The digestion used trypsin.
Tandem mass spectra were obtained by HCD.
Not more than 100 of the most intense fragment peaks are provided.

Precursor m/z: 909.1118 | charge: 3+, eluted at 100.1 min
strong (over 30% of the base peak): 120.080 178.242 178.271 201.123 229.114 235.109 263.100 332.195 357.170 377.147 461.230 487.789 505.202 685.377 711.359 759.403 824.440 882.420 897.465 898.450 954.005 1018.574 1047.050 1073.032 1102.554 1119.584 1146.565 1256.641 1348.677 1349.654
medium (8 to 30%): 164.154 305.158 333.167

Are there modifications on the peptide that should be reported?
Nope.

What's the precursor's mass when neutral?
Multiplying (m/z − 1.00728) by 3 gives a neutral mass of 2724.314 Da.

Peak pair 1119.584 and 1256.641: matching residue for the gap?
For a gap of 137.057, the match is histidine (H), with residue mass 137.059.

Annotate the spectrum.
y(3) (332.195); y(4) (461.230); y(10) (1119.584); y(11) (1256.641); y(12)^2 (685.377); y(15)^2 (897.465); y(16)^2 (954.005); y(17)^2 (1047.050); b(2) (263.100); b(3) (377.147); b(4) (505.202); y(10)-NH3 (1102.554); a(2) (235.109); F immonium (120.080)

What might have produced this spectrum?
1) FDNQQWINYFLHTGHLHIEGQK (99%)

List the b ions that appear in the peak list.
b2, b3 and b4.

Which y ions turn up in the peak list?
y3, y4, y10, y11, y12, y15, y16 and y17.